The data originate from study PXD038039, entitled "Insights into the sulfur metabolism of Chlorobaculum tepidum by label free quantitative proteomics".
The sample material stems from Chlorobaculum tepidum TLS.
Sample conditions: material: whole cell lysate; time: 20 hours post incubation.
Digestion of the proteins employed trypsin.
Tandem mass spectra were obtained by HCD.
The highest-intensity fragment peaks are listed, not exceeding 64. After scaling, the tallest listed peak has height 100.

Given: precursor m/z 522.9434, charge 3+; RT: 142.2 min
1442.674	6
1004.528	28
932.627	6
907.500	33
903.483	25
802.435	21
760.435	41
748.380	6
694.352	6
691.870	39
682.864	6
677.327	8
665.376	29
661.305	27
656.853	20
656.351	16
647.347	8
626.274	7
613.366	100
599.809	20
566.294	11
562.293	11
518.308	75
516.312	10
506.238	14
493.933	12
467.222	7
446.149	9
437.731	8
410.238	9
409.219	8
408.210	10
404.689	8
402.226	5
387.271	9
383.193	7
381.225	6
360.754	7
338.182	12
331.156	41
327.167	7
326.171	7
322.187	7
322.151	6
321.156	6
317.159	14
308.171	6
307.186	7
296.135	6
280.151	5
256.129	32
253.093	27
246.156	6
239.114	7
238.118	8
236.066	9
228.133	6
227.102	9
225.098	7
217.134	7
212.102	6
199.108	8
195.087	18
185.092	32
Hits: {"SPALGHTTHFPVFR": 0.99}
Modified residues: none
Theoretical neutral mass: 1565.8103 Da
Precursor error: -1.2 ppm
Intensity explained: 43%
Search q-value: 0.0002
Protein match: L-cysteine S-thiosulfotransferase subunit SoxA (soxA, Q8KDM7)
Protein positions: 218-231
Organism: Chlorobaculum tepidum
Order not fixed by the main ion series: G5-H6, P11-V12, F13-R14
Annotation: [(185.092, "b2"), (228.133, "a3"), (238.118, "b3-H2O"), (256.129, "b3"), (296.135, "int. GHT"), (308.171, "int. LGH"), (322.187, "y2"), (383.193, "b8²⁺"), (409.219, "int. LGHT"), (493.933, "y13³⁺"), (518.308, "y4"), (562.293, "y9-H2O²⁺"), (599.809, "y10²⁺"), (647.347, "y11-H2O²⁺"), (656.351, "y11²⁺"), (656.853, "y11²⁺ iso1"), (665.376, "y5"), (682.864, "y12-H2O²⁺"), (691.870, "y12²⁺"), (802.435, "y6"), (903.483, "y7"), (1004.528, "y8")]